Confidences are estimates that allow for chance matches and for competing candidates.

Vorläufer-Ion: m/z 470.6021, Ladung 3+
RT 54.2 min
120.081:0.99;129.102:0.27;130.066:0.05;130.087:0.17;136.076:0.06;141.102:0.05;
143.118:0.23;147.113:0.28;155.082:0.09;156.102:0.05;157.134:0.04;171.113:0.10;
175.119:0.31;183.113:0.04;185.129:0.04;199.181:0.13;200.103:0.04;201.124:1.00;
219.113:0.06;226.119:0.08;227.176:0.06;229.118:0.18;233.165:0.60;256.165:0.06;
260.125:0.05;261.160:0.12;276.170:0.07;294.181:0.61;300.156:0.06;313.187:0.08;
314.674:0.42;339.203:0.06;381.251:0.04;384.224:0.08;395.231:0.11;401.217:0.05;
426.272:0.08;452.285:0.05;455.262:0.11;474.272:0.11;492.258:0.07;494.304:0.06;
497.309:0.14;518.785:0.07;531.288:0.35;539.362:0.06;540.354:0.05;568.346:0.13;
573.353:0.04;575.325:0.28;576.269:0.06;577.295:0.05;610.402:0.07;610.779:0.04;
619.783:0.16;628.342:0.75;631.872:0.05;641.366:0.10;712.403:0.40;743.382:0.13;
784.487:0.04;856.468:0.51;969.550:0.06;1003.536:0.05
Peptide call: FILGFRVPADFK
Confidence: 0.99
Molecular formula: C70H104N16O15; Calculated monoisotopic mass: 1408.7867 Da; Mass error: -1.6 ppm; Matched intensity: 33%; Cleavages seen: 6 of 11; Observed mass: 1408.784 Da
Peaks accounted for:
- 120.081: immonium F
- 129.102: y1-H2O+
- 130.087: y1-NH3+
- 147.113: y1+
- 233.165: a2+
- 261.160: b2+
- 276.170: y2-H2O+
- 294.181: y2+
- 518.785: y9++
- 575.325: y10++
- 577.295: y5+
- 631.872: y11++
Probable second peptide in the scan: DIAFVTFK, 2+, precursor 470.76. Ions: b2+ 229.118, b3+ 300.156, y3+ 395.231, y5+ 641.366, y6+ 712.403

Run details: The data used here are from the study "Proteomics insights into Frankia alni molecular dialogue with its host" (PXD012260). Sampled organism(s): Frankia alni ACN14a. Protein digestion was performed with trypsin. Measured on Q Exactive.